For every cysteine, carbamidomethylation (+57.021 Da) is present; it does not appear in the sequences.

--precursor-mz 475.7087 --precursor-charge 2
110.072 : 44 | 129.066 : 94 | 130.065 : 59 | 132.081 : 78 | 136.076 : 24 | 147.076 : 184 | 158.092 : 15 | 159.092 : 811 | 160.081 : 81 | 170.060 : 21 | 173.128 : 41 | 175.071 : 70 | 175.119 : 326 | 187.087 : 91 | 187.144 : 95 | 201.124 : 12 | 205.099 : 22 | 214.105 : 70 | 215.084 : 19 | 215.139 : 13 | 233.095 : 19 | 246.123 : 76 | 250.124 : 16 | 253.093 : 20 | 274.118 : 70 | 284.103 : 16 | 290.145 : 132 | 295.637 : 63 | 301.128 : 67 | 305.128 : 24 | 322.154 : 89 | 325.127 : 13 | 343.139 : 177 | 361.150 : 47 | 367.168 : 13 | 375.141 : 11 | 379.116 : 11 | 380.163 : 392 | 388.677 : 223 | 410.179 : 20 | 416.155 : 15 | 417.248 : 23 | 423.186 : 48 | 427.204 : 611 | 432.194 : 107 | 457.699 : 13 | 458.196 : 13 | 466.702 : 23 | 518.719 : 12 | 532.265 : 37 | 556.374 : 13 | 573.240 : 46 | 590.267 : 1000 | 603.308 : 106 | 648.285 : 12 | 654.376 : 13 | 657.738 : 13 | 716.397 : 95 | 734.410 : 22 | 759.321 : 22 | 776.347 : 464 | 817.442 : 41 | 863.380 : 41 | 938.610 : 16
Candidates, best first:
#1 SSWYHDR	99%
Calculated monoisotopic mass: 949.4042 Da | Error: -1.5 ppm | Bonds covered: 6 of 6 | Taxon: Homo sapiens | Observed mass: 949.403 Da
Fragment assignments: immonium H at 110.072; immonium Y at 136.076; a2+ at 147.076; y1-NH3+ at 158.092; immonium W at 159.092; b2+ at 175.071; y1+ at 175.119; int SW-CO at 246.123; int HD at 253.093; int SW at 274.118; y2+ at 290.145; y4++ at 295.637; int YH at 301.128; b3-H2O+ at 343.139; b3+ at 361.150; y5-NH3++ at 380.163; y5++ at 388.677; y3-NH3+ at 410.179; int YHD at 416.155; y6-H2O++ at 423.186; y3+ at 427.204; y6++ at 432.194; parent-H2O++ at 466.702; y4-NH3+ at 573.240; y4+ at 590.267; y5-NH3+ at 759.321; y5+ at 776.347; y6+ at 863.380

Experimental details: Taxon: Homo sapiens. Fragmented using HCD.